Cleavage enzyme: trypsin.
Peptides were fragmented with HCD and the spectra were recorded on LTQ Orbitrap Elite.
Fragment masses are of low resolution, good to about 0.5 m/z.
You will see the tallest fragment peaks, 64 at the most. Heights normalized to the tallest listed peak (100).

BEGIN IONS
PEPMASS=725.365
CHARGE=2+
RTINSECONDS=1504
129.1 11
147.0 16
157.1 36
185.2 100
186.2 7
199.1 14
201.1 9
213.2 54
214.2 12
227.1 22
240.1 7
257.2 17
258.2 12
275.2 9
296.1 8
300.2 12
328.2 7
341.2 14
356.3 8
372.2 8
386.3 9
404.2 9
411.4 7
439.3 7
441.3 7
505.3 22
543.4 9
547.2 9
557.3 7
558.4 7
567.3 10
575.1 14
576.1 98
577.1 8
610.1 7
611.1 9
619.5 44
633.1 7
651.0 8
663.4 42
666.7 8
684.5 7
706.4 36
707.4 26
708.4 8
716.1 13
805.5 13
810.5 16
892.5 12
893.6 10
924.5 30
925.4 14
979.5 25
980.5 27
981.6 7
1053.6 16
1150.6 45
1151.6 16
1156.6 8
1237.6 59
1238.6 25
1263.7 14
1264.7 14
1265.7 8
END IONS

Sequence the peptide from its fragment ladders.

The precursor ion (m/z 725.365, charge 2+) has a neutral mass of 1448.715 Da.

y ions read from the C-terminal end; the starting point is water plus a proton (19.018):
y1 147.0: +128.0 = K/Q
y2 275.2: +128.2 = K/Q
y3 404.2: +129.0 = E
y4 505.3: +101.1 = T
y6 663.4: +158.1 = tentatively A + S, or G + T, order unknown
y7 810.5: +147.1 = F
y8 924.5: +114.0 = N
y9 1053.6: +129.1 = E
y10 1150.6: +97.0 = P
y11 1237.6: +87.0 = S
What is left from the last y ion to MH+: 212.1 = tentatively D + P, or L/I + V, order unknown

From the N-terminus, the b series, with one proton (1.007) as its origin:
b2 213.2: +212.2 = tentatively D + P, or L/I + V, order unknown
b3 300.2: +87.0 = S

Result: (212.2 Da)SPENF(158.1 Da)TE(K/Q)(K/Q), incomplete where a mass is shown.

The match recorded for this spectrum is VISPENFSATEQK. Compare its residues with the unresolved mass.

212.2 Da is VI, whose residues add up to 212.152.
158.1 Da is SA, whose residues add up to 158.069.
Its calculated mass is 1448.715 Da, and the precursor gives 1448.715.

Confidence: 0.99
Identified fragments: 147.0 is y1 +K; 275.2 is y2 +Q; 404.2 is y3 +E; 505.3 is y4 +T; 663.4 is y6 +SA; 810.5 is y7 +F; 924.5 is y8 +N; 1053.6 is y9 +E; 1150.6 is y10 +P; 576.1 is y10 2+; 1237.6 is y11 +S; 619.5 is y11 2+; 213.2 is b2 +VI; 300.2 is b3 +S; 257.2 is y2-H2O; 386.3 is y3-H2O; 185.2 is a2; 925.4 is y8 isotope; 1151.6 is y10 isotope; 1238.6 is y11 isotope